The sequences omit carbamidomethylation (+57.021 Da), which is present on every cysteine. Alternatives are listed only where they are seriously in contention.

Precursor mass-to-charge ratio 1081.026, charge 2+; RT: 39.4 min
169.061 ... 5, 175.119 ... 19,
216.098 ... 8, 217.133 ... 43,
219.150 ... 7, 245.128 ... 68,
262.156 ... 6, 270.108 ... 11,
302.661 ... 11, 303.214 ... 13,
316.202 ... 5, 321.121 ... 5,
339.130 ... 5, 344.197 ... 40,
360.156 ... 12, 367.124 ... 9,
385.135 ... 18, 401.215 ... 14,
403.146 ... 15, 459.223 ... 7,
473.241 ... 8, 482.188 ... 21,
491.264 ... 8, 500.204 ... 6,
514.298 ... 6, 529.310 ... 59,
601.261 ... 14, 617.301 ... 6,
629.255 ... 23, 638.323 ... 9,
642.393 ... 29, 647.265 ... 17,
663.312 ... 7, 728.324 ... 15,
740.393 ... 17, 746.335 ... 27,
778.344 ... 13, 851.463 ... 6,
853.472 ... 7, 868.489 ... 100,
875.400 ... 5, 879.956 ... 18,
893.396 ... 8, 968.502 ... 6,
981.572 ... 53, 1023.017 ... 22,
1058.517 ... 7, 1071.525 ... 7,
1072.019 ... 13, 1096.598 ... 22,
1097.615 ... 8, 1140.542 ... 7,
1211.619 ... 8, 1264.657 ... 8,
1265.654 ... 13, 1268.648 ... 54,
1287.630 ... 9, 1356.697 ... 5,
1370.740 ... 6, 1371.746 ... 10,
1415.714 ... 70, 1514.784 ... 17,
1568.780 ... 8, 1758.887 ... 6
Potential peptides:
1. EGTDPFVFGDDIPELPERK [near certain]
Calculated monoisotopic mass: 2160.0375 Da; Share of listed intensity explained: 74%; Cleavages seen: 12 of 18; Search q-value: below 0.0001; Neutral mass: 2160.037 Da; Stretches of unproven order: E1-D4, P13-E14, P16-E17, R18-K19
Peak annotations: 169.06 is b2-H2O | 217.13 is internal PF-CO | 245.13 is internal PF | 270.11 is b3-H2O | 303.21 is y2 | 344.20 is internal PFV | 360.16 is internal DPF | 385.14 is b4-H2O | 403.15 is b4 | 459.22 is internal DPFV | 482.19 is b5-H2O | 491.26 is internal PFVF | 500.20 is b5 | 529.31 is y4 | 629.26 is b6-H2O | 642.39 is y5 | 647.27 is b6 | 663.31 is internal PFVFGD | 728.32 is b7-H2O | 746.34 is b7 | 851.46 is y7-NH3 | 868.49 is y7 | 875.40 is b8-H2O | 879.96 is y15 2+ | 893.40 is b8 | 981.57 is y8 | 1072.02 is p-H2O 2+ | 1096.60 is y9 | 1211.62 is y10 | 1268.65 is y11 | 1415.71 is y12 | 1514.78 is y13

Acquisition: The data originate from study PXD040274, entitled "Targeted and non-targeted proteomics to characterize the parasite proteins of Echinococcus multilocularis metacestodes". The biological source of the sample is Echinococcus multilocularis. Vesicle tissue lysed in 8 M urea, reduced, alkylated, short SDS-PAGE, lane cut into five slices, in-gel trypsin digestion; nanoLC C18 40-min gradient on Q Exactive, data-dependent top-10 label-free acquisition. Cleaved with trypsin. Fragmentation was done with HCD.